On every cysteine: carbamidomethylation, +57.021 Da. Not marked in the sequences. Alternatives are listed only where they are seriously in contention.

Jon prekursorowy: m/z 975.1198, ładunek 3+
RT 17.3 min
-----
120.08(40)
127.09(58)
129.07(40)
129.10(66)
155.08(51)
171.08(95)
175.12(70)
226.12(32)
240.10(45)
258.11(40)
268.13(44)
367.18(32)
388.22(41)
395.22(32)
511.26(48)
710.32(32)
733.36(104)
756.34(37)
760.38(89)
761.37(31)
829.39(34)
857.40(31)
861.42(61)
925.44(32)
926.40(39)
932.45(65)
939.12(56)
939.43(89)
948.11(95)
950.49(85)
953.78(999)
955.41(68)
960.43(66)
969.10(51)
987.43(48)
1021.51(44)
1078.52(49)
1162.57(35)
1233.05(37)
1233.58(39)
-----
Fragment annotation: 175.12 (y1), 950.49 (y8), 1162.57 (y10), 760.38 (y13++), 395.22 (b3), 710.32 (b6), 857.40 (b7), 987.43 (b17++), 829.39 (a7), 953.78 (prec-CH4SO+++), 969.10 (prec-H2O+++), 120.08 (immonium F)
Possible identities: {"THRGEEFPSM[Oxidation]SESRNPDEEGLFTVR": "90%"}
Monoisotopic mass: 2922.3202 Da
Explained intensity: 51%
Cleavages seen: 7 of 24
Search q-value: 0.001
Order not shown by the fragments: T1-R3, G4-E6, P8-E12, S13-N15, P16-D17, E18-V24

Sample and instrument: The proteins were cleaved with trypsin. Source instrument: Orbitrap Exploris 480.